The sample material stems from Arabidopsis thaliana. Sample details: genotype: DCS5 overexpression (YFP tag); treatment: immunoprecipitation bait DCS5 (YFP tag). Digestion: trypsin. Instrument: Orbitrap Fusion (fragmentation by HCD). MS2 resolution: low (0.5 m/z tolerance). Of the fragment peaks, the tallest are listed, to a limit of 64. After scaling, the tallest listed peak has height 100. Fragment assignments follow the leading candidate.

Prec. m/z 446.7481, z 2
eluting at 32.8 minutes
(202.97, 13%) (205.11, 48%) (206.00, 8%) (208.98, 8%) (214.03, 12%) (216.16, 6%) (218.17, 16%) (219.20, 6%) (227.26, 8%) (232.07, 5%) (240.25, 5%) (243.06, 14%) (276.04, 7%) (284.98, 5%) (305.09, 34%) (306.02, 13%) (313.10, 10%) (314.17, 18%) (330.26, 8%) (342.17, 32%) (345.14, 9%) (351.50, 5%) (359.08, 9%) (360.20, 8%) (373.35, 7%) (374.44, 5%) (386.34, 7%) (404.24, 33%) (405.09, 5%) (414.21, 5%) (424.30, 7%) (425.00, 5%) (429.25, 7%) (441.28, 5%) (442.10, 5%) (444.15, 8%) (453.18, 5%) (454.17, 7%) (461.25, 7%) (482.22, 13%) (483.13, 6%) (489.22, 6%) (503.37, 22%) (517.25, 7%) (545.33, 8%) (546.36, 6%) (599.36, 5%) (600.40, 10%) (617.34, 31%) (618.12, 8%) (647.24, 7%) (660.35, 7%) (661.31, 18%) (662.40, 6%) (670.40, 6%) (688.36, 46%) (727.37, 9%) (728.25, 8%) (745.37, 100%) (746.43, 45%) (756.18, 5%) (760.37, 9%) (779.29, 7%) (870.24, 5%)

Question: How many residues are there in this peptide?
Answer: Length: 9 residues.

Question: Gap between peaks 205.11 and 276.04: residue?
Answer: The gap equals 70.93 and corresponds to alanine (A), which has a residue mass of 71.04.

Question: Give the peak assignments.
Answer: 202.97 y4²⁺, 205.11 b2, 218.17 y2, 276.04 b3, 305.09 y3, 404.24 y4, 405.09 y4 isotope, 461.25 a5, 489.22 b5, 503.37 y5, 599.36 y6-H2O, 600.40 y6-NH3, 617.34 y6, 670.40 y7-H2O, 688.36 y7, 727.37 y8-H2O, 745.37 y8

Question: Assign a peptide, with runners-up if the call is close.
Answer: FGANVVSAK
Match confidence: 99%
Alternatives: -

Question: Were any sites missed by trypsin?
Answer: No site was missed.

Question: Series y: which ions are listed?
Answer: y2, y3, y4, y5, y6, y7 and y8.